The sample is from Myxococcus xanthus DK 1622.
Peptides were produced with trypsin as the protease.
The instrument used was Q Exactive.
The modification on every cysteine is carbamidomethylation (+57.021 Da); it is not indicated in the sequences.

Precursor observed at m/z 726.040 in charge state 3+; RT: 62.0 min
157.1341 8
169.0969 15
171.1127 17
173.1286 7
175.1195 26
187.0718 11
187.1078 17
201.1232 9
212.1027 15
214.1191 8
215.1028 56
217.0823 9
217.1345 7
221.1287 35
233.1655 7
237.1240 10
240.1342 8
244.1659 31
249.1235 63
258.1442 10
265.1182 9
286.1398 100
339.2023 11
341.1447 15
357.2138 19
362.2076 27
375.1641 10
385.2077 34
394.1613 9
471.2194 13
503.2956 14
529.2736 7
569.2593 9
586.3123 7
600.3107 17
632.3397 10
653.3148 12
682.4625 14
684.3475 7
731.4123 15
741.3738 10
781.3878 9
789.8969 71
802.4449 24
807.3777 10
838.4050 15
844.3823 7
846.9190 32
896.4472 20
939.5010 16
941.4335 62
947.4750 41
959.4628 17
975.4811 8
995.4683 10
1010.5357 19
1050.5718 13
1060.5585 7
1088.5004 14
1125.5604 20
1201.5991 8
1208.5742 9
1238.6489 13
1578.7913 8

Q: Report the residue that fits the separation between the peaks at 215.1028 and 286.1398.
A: With a residue mass of 71.0371, alanine (A) matches the gap of 71.0370.

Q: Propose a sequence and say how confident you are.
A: VDAVVNPNELDAHAVESLQR (99%)

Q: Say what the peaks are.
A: {"175.1195": "y1", "503.2956": "y4", "632.3397": "y5", "731.4123": "y6", "802.4449": "y7", "939.5010": "y8", "1010.5357": "y9", "1125.5604": "y10", "1238.6489": "y11", "684.3475": "y12^2", "741.3738": "y13^2", "1578.7913": "y14", "789.8969": "y14^2", "846.9190": "y15^2", "896.4472": "y16^2", "215.1028": "b2", "286.1398": "b3", "385.2077": "b4", "781.3878": "y14-17^2", "838.4050": "y15-17^2", "187.1078": "a2", "258.1442": "a3", "357.2138": "a4", "171.1127": "internal-AV", "173.1286": "internal-SL-28", "187.0718": "internal-DA", "201.1232": "internal-SL", "212.1027": "internal-NP", "214.1191": "internal-VN", "217.0823": "internal-ES", "341.1447": "internal-PNE", "569.2593": "internal-PNELD"}

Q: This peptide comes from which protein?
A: Single-stranded-DNA-specific exonuclease RecJ (recJ, Q1D3B9), residues 462 to 481.

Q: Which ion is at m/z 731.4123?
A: The ion y6 gives the peak at m/z 731.4123; it corresponds to the last 6 residues (VESLQR), charge 1+.